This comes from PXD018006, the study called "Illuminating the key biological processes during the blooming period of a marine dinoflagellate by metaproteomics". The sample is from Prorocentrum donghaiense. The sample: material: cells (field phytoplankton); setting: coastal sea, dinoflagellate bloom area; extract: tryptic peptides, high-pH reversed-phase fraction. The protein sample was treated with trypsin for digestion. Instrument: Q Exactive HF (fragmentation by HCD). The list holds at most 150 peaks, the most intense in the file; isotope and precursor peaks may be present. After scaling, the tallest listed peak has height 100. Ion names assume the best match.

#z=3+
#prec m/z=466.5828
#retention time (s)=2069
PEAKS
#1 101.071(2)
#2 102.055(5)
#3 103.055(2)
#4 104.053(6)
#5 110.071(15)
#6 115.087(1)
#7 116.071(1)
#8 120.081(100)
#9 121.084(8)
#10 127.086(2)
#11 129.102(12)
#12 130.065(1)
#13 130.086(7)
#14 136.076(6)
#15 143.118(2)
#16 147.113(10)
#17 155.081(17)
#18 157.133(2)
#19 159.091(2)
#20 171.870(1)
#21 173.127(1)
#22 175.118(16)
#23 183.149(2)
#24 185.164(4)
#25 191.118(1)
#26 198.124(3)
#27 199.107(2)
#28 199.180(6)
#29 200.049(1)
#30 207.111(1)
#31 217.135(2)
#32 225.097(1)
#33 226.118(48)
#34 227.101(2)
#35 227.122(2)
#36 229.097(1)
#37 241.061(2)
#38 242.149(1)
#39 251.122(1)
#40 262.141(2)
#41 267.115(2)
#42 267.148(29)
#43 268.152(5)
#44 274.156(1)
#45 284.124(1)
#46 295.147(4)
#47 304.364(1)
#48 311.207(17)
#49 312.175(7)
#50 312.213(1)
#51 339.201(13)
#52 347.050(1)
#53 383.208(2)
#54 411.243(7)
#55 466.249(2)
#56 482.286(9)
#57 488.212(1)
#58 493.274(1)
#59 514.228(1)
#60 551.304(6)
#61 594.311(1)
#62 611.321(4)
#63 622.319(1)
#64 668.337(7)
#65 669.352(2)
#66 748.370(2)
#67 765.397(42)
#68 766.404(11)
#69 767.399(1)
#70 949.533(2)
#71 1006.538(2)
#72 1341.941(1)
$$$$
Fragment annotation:
| m/z | ion |
|---|---|
| 175.118 | y1 +R |
| 312.175 | y2 +H |
| 411.243 | y3 +V |
| 482.286 | y4 +A |
| 611.321 | y5 +E |
| 668.337 | y6 +G |
| 765.397 | y7 +P |
| 383.208 | y7++ |
| 949.533 | y9 +AL |
| 1006.538 | y10 +G |
| 295.147 | b2 +FF |
| 594.311 | y5-NH3 |
| 748.370 | y7-NH3 |
| 267.148 | a2 |
| 127.086 | PG-CO internal |
| 155.081 | PG internal |
| 226.118 | PGA internal |
| 242.149 | GAL internal |
| 284.124 | PGE internal |
| 339.201 | PGAL internal |
| 493.274 | PGALPG internal |
| 102.055 | immonium E |
| 110.071 | immonium H |
| 120.081 | immonium F |
| 121.084 | immonium F isotope |
| 227.122 | PGA internal isotope |
| 268.152 | a2 isotope |
| 766.404 | y7 isotope |
Assignment: FFPGALPGEAVHR
How sure: almost certain
Theoretical neutral mass: 1396.7252 Da; Backbone bonds with an ion: 10 of 12; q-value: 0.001; Measured neutral mass: 1396.727 Da